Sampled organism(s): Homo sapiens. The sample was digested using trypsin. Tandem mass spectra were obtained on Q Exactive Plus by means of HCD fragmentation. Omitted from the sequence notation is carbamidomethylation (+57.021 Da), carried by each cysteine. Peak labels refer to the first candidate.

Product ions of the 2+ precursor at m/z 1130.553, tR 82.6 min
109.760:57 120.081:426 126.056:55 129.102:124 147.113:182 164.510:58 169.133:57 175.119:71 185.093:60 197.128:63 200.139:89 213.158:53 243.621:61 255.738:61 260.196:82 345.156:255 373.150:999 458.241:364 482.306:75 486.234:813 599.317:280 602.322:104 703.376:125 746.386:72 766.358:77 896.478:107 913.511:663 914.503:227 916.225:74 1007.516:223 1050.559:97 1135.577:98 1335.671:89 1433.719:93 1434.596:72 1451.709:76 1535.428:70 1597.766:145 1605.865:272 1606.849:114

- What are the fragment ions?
  - 147.11: y1+ +K
- 260.20: y2+ +I
- 602.32: y5+ +NNN
- 703.38: y6+ +T
- 913.51: y8+ +PL
- 1050.56: y9+ +H
- 373.15: b3+ +[Gln->pyro-Glu]-QNF
- 486.23: b4+ +L
- 599.32: b5+ +L
- 746.39: b6+ +F
- 129.10: y1-H2O+
- 896.48: y8-NH3+
- 345.16: a3+
- 458.24: a4+
- 120.08: immonium F

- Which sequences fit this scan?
  [Gln->pyro-Glu]-QNFLLFDM[Oxidation]TTHPLTNNNIK (secure)

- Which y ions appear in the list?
  y1, y2, y5, y6, y8 and y9.

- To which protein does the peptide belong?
  Golgi phosphoprotein 3 (GOLPH3, Q9H4A6), residues 192 to 210.